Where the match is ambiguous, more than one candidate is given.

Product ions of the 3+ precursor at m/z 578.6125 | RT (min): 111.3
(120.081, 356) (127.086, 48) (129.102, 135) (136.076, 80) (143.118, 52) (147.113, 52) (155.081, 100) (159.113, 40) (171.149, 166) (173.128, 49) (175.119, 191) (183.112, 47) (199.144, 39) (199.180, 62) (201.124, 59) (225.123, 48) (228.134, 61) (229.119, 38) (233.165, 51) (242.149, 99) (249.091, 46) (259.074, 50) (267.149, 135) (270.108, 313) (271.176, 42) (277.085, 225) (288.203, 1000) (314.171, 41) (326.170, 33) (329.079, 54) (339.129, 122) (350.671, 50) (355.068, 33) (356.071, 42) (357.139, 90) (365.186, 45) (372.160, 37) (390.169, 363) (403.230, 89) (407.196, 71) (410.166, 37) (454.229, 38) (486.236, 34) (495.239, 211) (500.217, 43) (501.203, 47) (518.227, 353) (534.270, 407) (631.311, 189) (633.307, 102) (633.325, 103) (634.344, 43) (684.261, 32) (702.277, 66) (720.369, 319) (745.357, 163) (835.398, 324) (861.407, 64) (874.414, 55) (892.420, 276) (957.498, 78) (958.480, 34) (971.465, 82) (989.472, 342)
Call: M(ox)ELQLNPGDSVMDIR
ID confidence: 99%
Alternatives: none
Modified residues: oxidation on M1
Explained intensity: 71%
Bonds covered: 12 of 14
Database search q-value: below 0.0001
Assignments: 127.086 = internal-PG-CO, 155.081 = internal-PG, 175.119 = y1, 201.124 = internal-DI-CO, 228.134 = internal-LN, 229.119 = internal-DI, 242.149 = internal-LQ, 249.091 = a2, 259.074 = b2-H2O, 270.108 = internal-PGD, 271.176 = y2-NH3, 277.085 = b2, 288.203 = y2, 326.170 = b3-CH4SO, 357.139 = internal-PGDS, 372.160 = b3-H2O, 390.169 = b3, 403.230 = y3, 454.229 = b4-CH4SO, 486.236 = y9-H2O²⁺, 495.239 = y9²⁺, 500.217 = b4-H2O, 501.203 = b4-NH3, 518.227 = b4, 534.270 = y4, 631.311 = b5, 720.369 = y6, 745.357 = b6, 835.398 = y7, 874.414 = y8-H2O, 892.420 = y8, 971.465 = y9-H2O, 989.472 = y9

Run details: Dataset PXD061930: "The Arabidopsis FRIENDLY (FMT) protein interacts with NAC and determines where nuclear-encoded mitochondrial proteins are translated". Sampled organism(s): Arabidopsis thaliana. The study asks which proteins are near the Arabidopsis FRIENDLY (FMT) protein during translation, using TurboID proximity labelling. Seedlings expressing Turbo-FMT or the Turbo-YFP control were labelled with biotin, with or without prior cycloheximide to block translation. Biotinylated proteins were purified and identified by LC-MS/MS. Sample details: material: seedlings; time: 8 days growth, 6 h biotin labelling; medium: liquid medium; extract: streptavidin-purified biotinylated proteins, on-bead trypsin digest. Proteins were proteolysed with trypsin. The measurements were made on Q Exactive Plus.